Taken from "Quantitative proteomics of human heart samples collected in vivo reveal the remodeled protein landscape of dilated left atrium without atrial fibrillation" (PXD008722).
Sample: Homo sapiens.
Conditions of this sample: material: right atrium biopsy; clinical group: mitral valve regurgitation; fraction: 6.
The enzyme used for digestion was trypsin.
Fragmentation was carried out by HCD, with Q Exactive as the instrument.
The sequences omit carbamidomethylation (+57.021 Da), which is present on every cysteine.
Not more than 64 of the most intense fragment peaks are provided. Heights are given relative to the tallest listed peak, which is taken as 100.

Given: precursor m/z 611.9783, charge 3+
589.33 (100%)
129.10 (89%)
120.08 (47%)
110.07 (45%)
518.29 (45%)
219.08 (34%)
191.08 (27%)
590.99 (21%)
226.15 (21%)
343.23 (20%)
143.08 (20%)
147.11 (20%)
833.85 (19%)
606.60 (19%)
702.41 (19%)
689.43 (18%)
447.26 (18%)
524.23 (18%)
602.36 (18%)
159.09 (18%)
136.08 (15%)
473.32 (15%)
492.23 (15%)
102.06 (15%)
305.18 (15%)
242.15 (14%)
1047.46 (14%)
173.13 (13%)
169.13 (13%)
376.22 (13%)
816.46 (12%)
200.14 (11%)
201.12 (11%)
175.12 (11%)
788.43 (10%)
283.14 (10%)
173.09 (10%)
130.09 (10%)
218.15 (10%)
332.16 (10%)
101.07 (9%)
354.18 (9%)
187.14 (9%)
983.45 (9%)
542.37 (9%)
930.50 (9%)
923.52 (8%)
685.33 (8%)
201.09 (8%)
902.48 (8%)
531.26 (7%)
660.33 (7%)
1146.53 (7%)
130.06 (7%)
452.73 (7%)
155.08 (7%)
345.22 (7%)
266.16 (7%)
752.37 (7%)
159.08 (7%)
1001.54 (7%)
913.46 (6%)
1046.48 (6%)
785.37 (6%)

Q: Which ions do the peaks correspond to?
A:
ion	m/z
immonium E	102.06
immonium H	110.07
immonium F	120.08
y1-H2O	129.10
y1-NH3	130.09
y1	147.11
immonium W	159.09
y3-NH3²⁺	200.14
b2	266.16
y4	473.32
y5	602.36
b6	785.37
y6	788.43
y7	902.48
b8	1046.48

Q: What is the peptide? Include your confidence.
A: HKWFEGFNWEGLRK - 0.99

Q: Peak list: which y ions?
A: y1, y4, y5, y6 and y7.